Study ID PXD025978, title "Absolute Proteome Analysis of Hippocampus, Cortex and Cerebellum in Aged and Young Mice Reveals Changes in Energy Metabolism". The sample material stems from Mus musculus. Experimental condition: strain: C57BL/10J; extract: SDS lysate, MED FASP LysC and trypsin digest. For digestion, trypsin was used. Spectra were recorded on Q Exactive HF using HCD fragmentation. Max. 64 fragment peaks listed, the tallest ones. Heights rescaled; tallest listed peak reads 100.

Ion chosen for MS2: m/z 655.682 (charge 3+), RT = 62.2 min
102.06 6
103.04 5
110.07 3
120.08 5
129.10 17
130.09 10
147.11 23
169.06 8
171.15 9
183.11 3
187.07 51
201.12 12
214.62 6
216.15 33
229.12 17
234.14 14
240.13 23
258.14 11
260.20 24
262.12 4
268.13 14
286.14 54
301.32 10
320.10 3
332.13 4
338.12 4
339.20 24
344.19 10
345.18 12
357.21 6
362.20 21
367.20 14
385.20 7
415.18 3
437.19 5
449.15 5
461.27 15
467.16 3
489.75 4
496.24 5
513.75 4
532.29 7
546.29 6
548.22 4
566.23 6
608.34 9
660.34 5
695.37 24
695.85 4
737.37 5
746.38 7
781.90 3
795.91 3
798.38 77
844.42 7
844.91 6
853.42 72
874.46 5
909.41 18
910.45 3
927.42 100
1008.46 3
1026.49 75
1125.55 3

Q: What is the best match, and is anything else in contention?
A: RRDAPNGPNLPMATVDIK
Probability correct: 99%
Other contenders: nothing close

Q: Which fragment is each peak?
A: y1 147.11; y2 260.20; y8 874.46; b3^2 214.62; b9^2 489.75; b10^2 546.29; b12^2 660.34; b13^2 695.85; b14^2 746.38; b15^2 795.91; b16^2 853.42; y1-H2O 129.10; y1-NH3 130.09; y3-H2O 357.21; b14-H2O^2 737.37; b16-H2O^2 844.42; b16-NH3^2 844.91

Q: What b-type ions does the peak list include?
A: b3, b9, b10, b12, b13, b14, b15 and b16.